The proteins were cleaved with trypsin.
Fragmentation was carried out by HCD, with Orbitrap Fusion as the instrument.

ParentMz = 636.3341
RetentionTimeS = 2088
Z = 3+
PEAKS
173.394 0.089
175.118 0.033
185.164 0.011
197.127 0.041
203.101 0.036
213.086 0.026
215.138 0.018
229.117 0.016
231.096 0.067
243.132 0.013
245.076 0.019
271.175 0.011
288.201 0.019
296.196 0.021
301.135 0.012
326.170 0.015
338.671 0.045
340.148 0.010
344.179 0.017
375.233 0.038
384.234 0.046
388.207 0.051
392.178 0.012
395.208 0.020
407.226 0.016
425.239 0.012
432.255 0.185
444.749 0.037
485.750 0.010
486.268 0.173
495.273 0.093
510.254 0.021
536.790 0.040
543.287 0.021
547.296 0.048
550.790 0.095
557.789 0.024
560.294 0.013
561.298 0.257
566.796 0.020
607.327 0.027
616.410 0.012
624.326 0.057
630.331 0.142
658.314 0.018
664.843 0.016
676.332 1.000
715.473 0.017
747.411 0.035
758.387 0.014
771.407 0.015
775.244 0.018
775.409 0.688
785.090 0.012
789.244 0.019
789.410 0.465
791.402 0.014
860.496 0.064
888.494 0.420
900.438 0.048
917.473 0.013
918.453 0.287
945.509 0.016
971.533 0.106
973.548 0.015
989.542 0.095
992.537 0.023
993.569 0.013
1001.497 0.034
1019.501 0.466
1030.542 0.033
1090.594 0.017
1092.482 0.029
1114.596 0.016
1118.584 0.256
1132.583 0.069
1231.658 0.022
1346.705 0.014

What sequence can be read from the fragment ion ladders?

The precursor sits at m/z 636.3341 with charge 3+, so the neutral mass is 1905.980 Da.

y-ion series, C-terminus onward, starting at 19.018 (water plus a proton):
y1 175.118: +156.100 = R
y2 288.201: +113.083 = L/I
y3 375.233: +87.032 = S
y4 432.255: +57.022 = G
y5 561.298: +129.043 = a mass that would fit E
y7 789.410: +228.112 = a gap (could be D + L/I, or E + V, or M + P, in either order)
y8 918.453: +129.043 = E
y9 1019.501: +101.048 = T
y10 1132.583: +113.082 = L/I
From the last y ion to the intact peptide (MH+): 774.40 = an unassigned stretch

b series, N-terminal end first, starting from the mass of a proton (1.007):
b? 384.234: +383.227 = an unassigned stretch
b? 547.296: +163.062 = Y
b? 676.332: +129.036 = E
b? 775.409: +99.077 = V
b? 888.494: +113.085 = L/I
b? 989.542: +101.048 = T
b? 1118.584: +129.042 = E
b? 1231.658: +113.074 = L/I

From b 1231.658, y 561.298 and the neutral mass: 115.04 = D

So far the sequence reads <gap 383.227>YEVLTELD<gap 129.043>GSLR, with masses in place of the unread parts. Each L may be isoleucine.

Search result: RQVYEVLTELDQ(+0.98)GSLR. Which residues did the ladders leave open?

383.227 Da is RQV, whose residues add up to 383.228.
129.043 Da is Q(+0.98), whose residues add up to 129.043.
Total: 1905.980 Da calculated, 1905.980 Da from the precursor.

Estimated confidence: 99%
Fragment assignments: y1 (175.118); y2 (288.201); y3 (375.233); y4 (432.255); y5 (561.298); y7 (789.410); y7++ (395.208); y8 (918.453); y9 (1019.501); y9++ (510.254); y10 (1132.583); y10++ (566.796); b3 (384.234); b4 (547.296); b5 (676.332); b5++ (338.671); b6 (775.409); b6++ (388.207); b7 (888.494); b7++ (444.749); b8 (989.542); b8++ (495.273); b9 (1118.584); b10 (1231.658); b11 (1346.705); y2-NH3 (271.175); y5-H2O (543.287); y6-H2O (658.314); y7-H2O (771.407); y8-H2O (900.438); y9-H2O (1001.497); y10-H2O++ (557.789); b6-NH3 (758.387); b8-H2O (971.533); b8-H2O++ (486.268); b9-H2O++ (550.790); b10-H2O++ (607.327); b11-H2O++ (664.843); a6 (747.411); a7 (860.496); a9 (1090.594); parent-H2O+++ (630.331); internal LT-H2O (197.127); internal TE-CO (203.101); internal TE-H2O (213.086); internal LT (215.138); internal EV (229.117); internal TE (231.096); internal EL (243.132); internal DQ(+0.98) (245.076); internal LTE-H2O (326.170); internal LTE (344.179); internal VYE (392.178)